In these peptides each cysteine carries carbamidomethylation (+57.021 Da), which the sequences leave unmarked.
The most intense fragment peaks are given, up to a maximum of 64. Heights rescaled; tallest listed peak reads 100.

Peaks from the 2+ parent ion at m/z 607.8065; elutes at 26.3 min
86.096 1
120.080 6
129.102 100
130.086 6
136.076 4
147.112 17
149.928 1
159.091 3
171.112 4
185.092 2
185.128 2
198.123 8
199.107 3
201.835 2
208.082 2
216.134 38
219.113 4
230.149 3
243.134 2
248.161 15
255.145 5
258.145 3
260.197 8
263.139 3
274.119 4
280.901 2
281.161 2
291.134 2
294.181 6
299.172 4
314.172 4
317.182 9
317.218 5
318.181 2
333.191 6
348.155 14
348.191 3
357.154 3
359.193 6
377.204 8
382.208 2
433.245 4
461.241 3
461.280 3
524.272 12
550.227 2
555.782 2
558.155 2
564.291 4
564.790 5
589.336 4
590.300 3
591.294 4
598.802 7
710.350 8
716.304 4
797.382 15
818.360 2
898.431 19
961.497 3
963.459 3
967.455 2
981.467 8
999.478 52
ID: SKTTSWFETK, secure
Monoisotopic mass: 1213.5979 Da; Explained intensity: 74%; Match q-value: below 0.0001; Measured neutral mass: 1213.598 Da; Order not shown by the fragments: none
Peak labels:
86.096 1 ?
120.080 6 imm(F)
129.102 100 y1-H2O
130.086 6 y1-NH3
136.076 4 ?
147.112 17 y1
149.928 1 ?
159.091 3 imm(W)
171.112 4 ?
185.092 2 ?
185.128 2 ?
198.123 8 b2-H2O
199.107 3 b2-NH3
201.835 2 ?
208.082 2 ?
216.134 38 b2
219.113 4 ?
230.149 3 y2-H2O
243.134 2 ?
248.161 15 y2
255.145 5 ?
258.145 3 ?
260.197 8 ?
263.139 3 ?
274.119 4 internal-SW
280.901 2 ?
281.161 2 ?
291.134 2 ?
294.181 6 ?
299.172 4 b3-H2O
314.172 4 ?
317.182 9 b3
317.218 5 ?
318.181 2 ?
333.191 6 ?
348.155 14 ?
348.191 3 ?
357.154 3 ?
359.193 6 y3-H2O
377.204 8 y3
382.208 2 ?
433.245 4 ?
461.241 3 ?
461.280 3 ?
524.272 12 y4
550.227 2 internal-SWFE
555.782 2 y9-NH3++
558.155 2 ?
564.291 4 y9++
564.790 5 y9++ iso1
589.336 4 ?
590.300 3 ?
591.294 4 ?
598.802 7 prec-H2O++
710.350 8 y5
716.304 4 ?
797.382 15 y6
818.360 2 ?
898.431 19 y7
961.497 3 ?
963.459 3 ?
967.455 2 b8
981.467 8 y8-H2O
999.478 52 y8

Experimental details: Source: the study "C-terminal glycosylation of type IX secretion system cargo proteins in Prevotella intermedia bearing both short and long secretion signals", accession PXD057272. Organism: Prevotella intermedia ATCC 25611 = DSM 20706. Experimental condition: strain: ATCC 25611; medium: brain-heart infusion and tryptic soy broth with hemin, vitamin K and cysteine; time: 24 h growth. Digestion protease: trypsin. The mass spectrometer was Orbitrap Fusion Lumos.